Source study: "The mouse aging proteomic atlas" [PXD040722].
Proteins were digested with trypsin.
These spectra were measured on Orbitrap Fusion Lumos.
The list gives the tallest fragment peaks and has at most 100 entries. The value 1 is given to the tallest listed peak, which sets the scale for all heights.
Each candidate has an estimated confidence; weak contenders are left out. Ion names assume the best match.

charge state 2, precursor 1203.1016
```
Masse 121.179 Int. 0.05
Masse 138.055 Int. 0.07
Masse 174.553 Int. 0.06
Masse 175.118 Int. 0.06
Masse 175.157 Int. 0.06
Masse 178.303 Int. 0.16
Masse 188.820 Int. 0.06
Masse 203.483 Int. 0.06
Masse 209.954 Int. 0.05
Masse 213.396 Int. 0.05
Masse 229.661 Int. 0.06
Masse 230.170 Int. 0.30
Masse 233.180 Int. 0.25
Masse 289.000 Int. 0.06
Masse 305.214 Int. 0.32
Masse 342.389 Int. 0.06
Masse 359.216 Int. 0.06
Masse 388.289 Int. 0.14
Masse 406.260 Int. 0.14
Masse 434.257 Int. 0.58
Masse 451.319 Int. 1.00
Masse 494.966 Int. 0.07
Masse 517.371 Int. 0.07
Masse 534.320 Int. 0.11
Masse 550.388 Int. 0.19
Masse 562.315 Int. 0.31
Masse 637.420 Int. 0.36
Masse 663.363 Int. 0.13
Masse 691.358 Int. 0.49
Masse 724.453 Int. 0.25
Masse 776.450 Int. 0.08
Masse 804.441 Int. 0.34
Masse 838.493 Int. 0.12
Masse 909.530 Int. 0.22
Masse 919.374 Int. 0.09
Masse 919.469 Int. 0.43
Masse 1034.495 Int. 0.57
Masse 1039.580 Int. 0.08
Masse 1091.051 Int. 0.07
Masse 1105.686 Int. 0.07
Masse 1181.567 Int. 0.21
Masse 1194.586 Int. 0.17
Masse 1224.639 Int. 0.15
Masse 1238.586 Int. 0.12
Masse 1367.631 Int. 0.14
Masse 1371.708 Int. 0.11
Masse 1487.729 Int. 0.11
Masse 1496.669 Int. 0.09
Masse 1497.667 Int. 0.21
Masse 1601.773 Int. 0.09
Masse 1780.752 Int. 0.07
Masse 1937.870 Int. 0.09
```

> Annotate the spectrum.
451.319: y1 +K(tmtpro), 550.388: y2 +V, 637.420: y3 +S, 724.453: y4 +S, 838.493: y5 +N, 909.530: y6 +A, 1224.639: y9 +GEE, 1371.708: y10 +F, 1601.773: y12 +DD, 434.257: b1 +(tmtpro)-E, 562.315: b2 +Q, 691.358: b3 +E, 804.441: b4 +L, 919.469: b5 +D, 1034.495: b6 +D, 1181.567: b7 +F, 1238.586: b8 +G, 1367.631: b9 +E, 1496.669: b10 +E, 1937.870: b15-NH3, 406.260: a1, 534.320: a2, 663.363: a3, 776.450: a4, 1194.586: parent-NH3++, 305.214: intact tag

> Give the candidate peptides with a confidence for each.
(tmtpro)-EQELDDFGEEANSSVK(tmtpro) (prob. 0.99)